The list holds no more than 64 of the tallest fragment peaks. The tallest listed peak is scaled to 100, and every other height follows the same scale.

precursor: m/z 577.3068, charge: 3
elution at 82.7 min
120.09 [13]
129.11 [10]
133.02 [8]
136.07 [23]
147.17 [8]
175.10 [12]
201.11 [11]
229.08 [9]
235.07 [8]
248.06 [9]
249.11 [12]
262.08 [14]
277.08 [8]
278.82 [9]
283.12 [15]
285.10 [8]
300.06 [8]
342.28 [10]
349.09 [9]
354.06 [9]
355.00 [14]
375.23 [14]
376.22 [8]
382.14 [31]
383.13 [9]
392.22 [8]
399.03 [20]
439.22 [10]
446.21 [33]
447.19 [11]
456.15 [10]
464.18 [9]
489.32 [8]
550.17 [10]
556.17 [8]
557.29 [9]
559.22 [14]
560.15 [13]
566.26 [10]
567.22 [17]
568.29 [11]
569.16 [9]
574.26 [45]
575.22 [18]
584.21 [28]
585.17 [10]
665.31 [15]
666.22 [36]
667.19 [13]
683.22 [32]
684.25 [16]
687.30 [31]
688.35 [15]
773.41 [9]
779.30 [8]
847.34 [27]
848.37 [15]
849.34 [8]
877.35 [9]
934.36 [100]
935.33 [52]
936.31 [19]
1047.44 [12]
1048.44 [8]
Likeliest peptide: [Carbamidomethyl]-QNVGQVISC[Carbamidomethyl]LQALSR
Estimated confidence: 0.65
Precursor neutral mass: 1728.899 Da
Peak assignments:
  175.10 y_1
  262.08 y_2
  375.23 y_3
  446.21 y_4
  574.26 y_5
  687.30 y_6
  847.34 y_7
  934.36 y_8
  1047.44 y_9
  300.06 b_2
  399.03 b_3
  456.15 b_4
  584.21 b_5
  683.22 b_6
  382.14 b_3-NH3
  566.26 b_5-H2O
  567.22 b_5-NH3
  665.31 b_6-H2O
  556.17 a_5 or y_5-H2O
  666.22 y_12++ or b_6-NH3
  383.13 b_3-NH3 iso1
  447.19 y_4 iso1
  575.22 y_5 iso1
  585.17 b_5 iso1
  684.25 b_6 iso1
  688.35 y_6 iso1
  848.37 y_7 iso1
  935.33 y_8 iso1
  1048.44 y_9 iso1

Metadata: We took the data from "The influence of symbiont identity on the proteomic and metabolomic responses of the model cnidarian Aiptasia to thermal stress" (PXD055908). The analysed material came from Exaiptasia diaphana. Sample details: material: host tissue fraction (symbionts removed). Enzymatic digestion was performed using trypsin. Tandem mass spectra were obtained on Orbitrap Fusion Lumos by means of HCD fragmentation. Fragment tolerance: 0.5 m/z.